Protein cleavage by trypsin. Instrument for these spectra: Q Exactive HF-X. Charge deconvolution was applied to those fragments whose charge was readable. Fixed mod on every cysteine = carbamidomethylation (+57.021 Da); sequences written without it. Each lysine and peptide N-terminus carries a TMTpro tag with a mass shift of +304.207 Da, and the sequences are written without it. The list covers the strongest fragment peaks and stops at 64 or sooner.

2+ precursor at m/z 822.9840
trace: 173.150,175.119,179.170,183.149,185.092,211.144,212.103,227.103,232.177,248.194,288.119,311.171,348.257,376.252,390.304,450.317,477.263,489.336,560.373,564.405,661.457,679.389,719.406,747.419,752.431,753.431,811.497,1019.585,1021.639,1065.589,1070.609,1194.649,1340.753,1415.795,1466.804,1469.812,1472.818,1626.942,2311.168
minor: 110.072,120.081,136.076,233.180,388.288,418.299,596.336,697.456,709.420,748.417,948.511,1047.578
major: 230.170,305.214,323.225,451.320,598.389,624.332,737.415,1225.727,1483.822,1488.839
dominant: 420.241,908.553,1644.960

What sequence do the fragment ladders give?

The precursor sits at m/z 822.9840 with charge 2+, so the neutral mass is 1643.953 Da.

y ladder, read from the C-terminal end, beginning with water plus a proton (19.018):
y1 451.320: +432.302 = K(+304.21)
y2 598.389: +147.069 = F
y3 697.456: +99.067 = V
y4 811.497: +114.041 = N
y5 908.553: +97.056 = P
y6 1021.639: +113.086 = L/I
y8 1225.727: +204.088 = possibly F + G
Remaining mass between the last y ion and MH+: 419.23 = perhaps D, after taking off the terminal +304.21

b ions in order from the N-terminus, measured from a proton (1.007):
b1 420.241: +419.234 = perhaps D, after taking off the terminal +304.21
b2 477.263: +57.022 = G
b3 624.332: +147.069 = F
b4 737.415: +113.083 = L/I
b6 948.511: +211.096 = possibly N + P
b7 1047.578: +99.067 = V
b8 1194.649: +147.071 = F
The whole peptide (MH+ - H2O) lies 432.30 above the last b ion, matching K(+304.21)

Partial sequence: [419.234 Da]GFLPNVFK. I and L are not distinguished.

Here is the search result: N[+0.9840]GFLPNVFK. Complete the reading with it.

Gap 419.234 -> [+304.2071]-N[+0.9840] (419.234)
Calculated mass 1643.953 Da; observed 1643.953 Da.

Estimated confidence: near certain, 99%
Fragment ions: 420.241 b1 | 908.553 y5 | 1644.960 precursor | 451.320 y1 | 737.415 b4 | 598.389 y2 | 305.214 whole tag | 1225.727 y8 | 624.332 b3 | 709.420 a4 | 120.081 immonium F | 1047.578 b7 | 948.511 b6 | 697.456 y3 | 596.336 a3 | 212.103 int(PN) | 1021.639 y6 | 1194.649 b8 | 311.171 int(PNV) | 1019.585 a7 | 477.263 b2 | 719.406 b4-H2O | 211.144 int(LP) | 811.497 y4 | 183.149 int(LP-CO)